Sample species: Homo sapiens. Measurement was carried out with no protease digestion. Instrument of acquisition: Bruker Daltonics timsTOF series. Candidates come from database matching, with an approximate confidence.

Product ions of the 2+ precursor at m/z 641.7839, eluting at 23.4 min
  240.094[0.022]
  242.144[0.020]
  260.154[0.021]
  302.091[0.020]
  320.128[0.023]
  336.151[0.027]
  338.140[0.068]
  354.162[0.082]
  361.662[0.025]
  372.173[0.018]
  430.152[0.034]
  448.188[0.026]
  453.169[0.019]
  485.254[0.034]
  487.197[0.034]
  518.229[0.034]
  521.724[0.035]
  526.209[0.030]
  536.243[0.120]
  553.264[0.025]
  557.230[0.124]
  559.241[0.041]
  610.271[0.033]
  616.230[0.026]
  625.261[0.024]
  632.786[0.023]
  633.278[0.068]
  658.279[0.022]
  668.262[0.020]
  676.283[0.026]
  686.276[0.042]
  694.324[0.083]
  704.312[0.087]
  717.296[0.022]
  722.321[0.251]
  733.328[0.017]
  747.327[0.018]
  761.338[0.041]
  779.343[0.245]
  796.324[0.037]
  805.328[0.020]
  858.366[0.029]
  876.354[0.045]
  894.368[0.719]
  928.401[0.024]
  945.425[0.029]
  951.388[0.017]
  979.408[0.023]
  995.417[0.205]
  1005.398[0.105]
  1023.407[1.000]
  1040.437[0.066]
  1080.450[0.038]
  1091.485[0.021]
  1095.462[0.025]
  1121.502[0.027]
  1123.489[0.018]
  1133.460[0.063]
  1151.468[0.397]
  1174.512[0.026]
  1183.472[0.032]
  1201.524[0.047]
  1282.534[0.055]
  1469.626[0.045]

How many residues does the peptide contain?
11 residues in total.

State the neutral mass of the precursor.
Result 1281.553 Da; calc: (m/z − 1.00728) × 2.

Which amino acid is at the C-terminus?
Leucine or isoleucine, i.e. L/I.

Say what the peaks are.
b9 = 1023.407 | b8 = 894.368 | b10 = 1151.468 | b6 = 722.321 | b7 = 779.343 | a9 = 995.417 | internal PTWGD = 557.230 | b5 = 536.243 | b9-H2O = 1005.398 | b6-H2O = 704.312 | a6 = 694.324 | b3 = 338.140 | b10-H2O = 1133.460 | b8-H2O = 876.354 | internal PTWGDE = 686.276 | b7-H2O = 761.338 | b5-H2O = 518.229 | internal GDEQ = 430.152 | y4-NH3 = 487.197 | y8 = 945.425 | b6^2 = 361.662 | y8-NH3 = 928.401 | y2-H2O = 242.144 | internal GDE = 302.091 | y6 = 747.327 | y3-NH3 = 372.173

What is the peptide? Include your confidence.
AEHPTWGDEQL - confident, 99%

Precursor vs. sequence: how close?
The calculated value is m/z 641.7886, and the resulting error is -7.3 ppm.

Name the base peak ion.
m/z 1023.407 is b9: the first 9 residues (AEHPTWGDE), charge 1+.

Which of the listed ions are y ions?
y6 and y8.